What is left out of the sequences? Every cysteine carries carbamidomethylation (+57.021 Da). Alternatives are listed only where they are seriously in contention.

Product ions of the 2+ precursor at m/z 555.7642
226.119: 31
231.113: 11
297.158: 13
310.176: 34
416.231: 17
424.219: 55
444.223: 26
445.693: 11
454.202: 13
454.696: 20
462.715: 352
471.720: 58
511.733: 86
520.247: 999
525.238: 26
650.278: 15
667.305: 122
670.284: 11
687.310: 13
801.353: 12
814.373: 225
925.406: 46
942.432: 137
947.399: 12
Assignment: APQFNENYK
Chance of being right: 99%
Calculated mass: 1109.5142 Da
Share of listed intensity explained: 96%
Bond coverage: 6 of 8
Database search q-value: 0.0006
Source protein: Merozoite surface protein MSA180 (PF3D7_1014100, Q8IJQ4)
Protein positions: 1356-1364
Protein's organism: Plasmodium falciparum
Observed mass: 1109.514 Da
Fragment ions: {"520.247": "y8++", "462.715": "y7-H2O++", "814.373": "y6+", "942.432": "y7+", "667.305": "y5+", "511.733": "y8-NH3++", "471.720": "y7++", "424.219": "y3+", "925.406": "y7-NH3+", "310.176": "y2+", "226.119": "int(PQ)", "444.223": "b4+", "416.231": "a4+", "650.278": "y5-NH3+", "297.158": "b3+", "687.310": "b6+", "801.353": "b7+", "670.284": "b6-NH3+"}

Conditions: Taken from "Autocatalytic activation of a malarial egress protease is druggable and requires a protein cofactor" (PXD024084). Organism of origin: Plasmodium falciparum 3D7. Sample details: material: schizonts (in human erythrocytes); extract: anti-HA immunoprecipitate, SDS-PAGE gel band; fraction: gel band I. The digestion used trypsin. Acquisition: CID on Orbitrap Fusion Lumos.